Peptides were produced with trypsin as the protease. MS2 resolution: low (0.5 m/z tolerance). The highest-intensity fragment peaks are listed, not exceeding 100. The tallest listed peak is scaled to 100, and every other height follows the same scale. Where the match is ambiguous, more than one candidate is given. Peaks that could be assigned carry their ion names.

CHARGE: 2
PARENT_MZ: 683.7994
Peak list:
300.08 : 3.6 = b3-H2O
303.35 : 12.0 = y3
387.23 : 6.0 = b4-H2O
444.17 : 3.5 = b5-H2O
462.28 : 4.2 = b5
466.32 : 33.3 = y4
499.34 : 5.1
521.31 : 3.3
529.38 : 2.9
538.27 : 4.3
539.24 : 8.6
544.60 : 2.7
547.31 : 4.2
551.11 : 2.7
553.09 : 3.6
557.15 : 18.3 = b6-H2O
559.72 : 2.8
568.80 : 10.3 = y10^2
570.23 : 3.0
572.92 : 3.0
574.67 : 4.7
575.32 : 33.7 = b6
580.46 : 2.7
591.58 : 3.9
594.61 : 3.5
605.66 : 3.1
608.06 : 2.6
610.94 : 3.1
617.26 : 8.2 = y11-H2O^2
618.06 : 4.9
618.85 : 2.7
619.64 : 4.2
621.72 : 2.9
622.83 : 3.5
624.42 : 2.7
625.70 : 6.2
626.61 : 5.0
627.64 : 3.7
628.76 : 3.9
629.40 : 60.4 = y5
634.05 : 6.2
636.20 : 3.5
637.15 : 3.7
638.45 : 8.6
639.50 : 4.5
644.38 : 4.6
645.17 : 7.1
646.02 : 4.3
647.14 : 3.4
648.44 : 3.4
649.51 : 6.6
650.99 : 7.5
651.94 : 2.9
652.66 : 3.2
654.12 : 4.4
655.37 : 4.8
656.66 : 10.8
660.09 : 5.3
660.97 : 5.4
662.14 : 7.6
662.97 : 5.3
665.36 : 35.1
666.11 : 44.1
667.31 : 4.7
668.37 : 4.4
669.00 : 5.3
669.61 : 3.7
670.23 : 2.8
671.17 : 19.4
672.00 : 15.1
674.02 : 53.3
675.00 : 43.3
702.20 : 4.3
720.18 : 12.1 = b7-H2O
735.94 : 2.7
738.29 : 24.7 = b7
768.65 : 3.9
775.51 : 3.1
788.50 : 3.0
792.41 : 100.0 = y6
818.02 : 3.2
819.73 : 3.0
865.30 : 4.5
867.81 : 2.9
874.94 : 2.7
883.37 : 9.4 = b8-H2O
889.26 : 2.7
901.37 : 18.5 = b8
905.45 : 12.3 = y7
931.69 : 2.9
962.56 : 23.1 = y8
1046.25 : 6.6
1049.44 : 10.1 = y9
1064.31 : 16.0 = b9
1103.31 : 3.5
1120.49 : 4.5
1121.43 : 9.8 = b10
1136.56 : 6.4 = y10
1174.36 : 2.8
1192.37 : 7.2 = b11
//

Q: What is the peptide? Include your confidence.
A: DDSSGLYYYGAR
Reliability: 0.99

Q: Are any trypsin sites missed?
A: No.